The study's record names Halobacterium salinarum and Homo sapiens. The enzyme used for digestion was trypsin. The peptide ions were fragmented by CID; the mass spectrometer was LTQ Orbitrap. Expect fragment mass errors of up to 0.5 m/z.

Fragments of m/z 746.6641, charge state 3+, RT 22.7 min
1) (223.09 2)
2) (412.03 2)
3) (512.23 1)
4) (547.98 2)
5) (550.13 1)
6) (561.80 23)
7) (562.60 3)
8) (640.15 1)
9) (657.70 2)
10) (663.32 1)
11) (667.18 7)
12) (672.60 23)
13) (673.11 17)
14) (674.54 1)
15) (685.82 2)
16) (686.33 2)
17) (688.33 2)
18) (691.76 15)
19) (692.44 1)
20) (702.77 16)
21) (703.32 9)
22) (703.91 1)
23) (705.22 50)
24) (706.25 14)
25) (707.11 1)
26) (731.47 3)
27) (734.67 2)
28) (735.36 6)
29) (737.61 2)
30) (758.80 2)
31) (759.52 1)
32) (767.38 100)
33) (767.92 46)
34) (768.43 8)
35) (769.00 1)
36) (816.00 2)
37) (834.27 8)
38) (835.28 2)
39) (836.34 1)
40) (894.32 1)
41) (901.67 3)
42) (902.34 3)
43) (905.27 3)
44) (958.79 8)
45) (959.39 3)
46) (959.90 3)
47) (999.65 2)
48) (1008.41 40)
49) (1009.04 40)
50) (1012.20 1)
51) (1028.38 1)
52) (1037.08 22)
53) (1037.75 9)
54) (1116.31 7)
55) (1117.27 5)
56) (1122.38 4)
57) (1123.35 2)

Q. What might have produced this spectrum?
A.
  TIEM(ox)HHEEVPNAEPGDNVGF (98%)

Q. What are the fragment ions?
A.
223.09	y2
561.80	b9^2
667.18	b11^2
672.60	b18^3
691.76	b19^3
702.77	b12^2
705.22	y7
706.25	y7 iso1
767.38	b13^2
834.27	y8
835.28	y8 iso1
901.67	b16^2
905.27	y9
958.79	b17^2
1008.41	b18^2
1037.08	b19^2
1116.31	y11
1117.27	y11 iso1
1122.38	b9
1123.35	b9 iso1

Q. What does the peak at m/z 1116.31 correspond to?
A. The peak at m/z 1116.31 is the ion y11, which here means the last 11 residues (PNAEPGDNVGF), charge 1+.

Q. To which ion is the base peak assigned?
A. It is b13^2 at m/z 767.38: the first 13 residues (TIEMHHEEVPNAE), charge 2+.

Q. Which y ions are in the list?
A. y2, y7, y8, y9 and y11.

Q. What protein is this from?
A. Elongation factor 1-alpha (tuf, Q9HM89, Halobacterium salinarum), residues 269 to 288.